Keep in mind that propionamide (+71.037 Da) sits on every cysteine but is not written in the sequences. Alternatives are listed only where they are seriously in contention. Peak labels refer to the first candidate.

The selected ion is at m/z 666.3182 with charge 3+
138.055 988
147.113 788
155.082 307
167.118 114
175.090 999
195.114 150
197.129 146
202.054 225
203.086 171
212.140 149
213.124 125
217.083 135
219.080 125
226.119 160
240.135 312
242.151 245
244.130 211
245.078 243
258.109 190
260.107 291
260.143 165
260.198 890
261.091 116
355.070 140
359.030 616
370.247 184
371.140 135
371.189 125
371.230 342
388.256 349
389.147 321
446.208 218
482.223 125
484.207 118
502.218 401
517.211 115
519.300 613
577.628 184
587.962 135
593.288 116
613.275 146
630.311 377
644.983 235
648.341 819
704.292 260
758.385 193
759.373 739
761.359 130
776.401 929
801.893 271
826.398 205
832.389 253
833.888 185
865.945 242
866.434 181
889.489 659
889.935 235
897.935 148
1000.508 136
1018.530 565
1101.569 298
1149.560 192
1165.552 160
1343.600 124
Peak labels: a(2) = 175.09 | y(6) = 776.40 | y(2) = 260.20 | y(5) = 648.34 | y(1) = 147.11 | y(6)-NH3 = 759.37 | y(7) = 889.49 | y(4) = 519.30 | y(8) = 1018.53 | int(KDEE) = 502.22 | y(3) = 388.26 | y(3)-NH3 = 371.23 | int(QEM) = 389.15 | y(9)-CH4SO = 1101.57 | int(MQ) = 260.11 | y(13)-CH4SO++ = 801.89 | b(6) = 704.29 | b(7) = 832.39 | int(LQ) = 242.15 | int(DE) = 245.08 | p-CH4SO+++ = 644.98 | b(4) = 446.21 | int(KD) = 244.13 | y(6)-H2O = 758.39 | int(QE) = 258.11 | y(13)++ = 833.89 | y(3)-H2O = 370.25 | b(2) = 203.09 | int(MK) = 260.14 | y(9) = 1165.55 | y(14)++ = 897.94 | y(8)-H2O = 1000.51 | int(DE-CO) = 217.08 | int(QEM-H2O) = 371.14 | int(EM) = 261.09 | int(QEMQ) = 517.21
Candidate: AMKDEEKM[Oxidation]ELQEMQLK
Reliability: weak
Also possible: AMKDEEKM[Oxidation]EIQEMQLK (weak)

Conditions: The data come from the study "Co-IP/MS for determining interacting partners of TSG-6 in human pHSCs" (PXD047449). Organism: Homo sapiens. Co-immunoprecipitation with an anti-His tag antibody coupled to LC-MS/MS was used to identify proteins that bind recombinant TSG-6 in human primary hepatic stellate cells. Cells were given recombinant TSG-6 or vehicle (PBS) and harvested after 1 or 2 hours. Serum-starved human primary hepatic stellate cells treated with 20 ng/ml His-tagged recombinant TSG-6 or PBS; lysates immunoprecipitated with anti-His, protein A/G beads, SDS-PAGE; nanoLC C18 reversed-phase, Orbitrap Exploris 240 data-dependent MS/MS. Recorded for this sample: material: primary hepatic stellate cells; treatment: vehicle (PBS); time: 2 h; extract: anti-His tag co-immunoprecipitation. The proteins had been digested by trypsin. Fragmentation by HCD.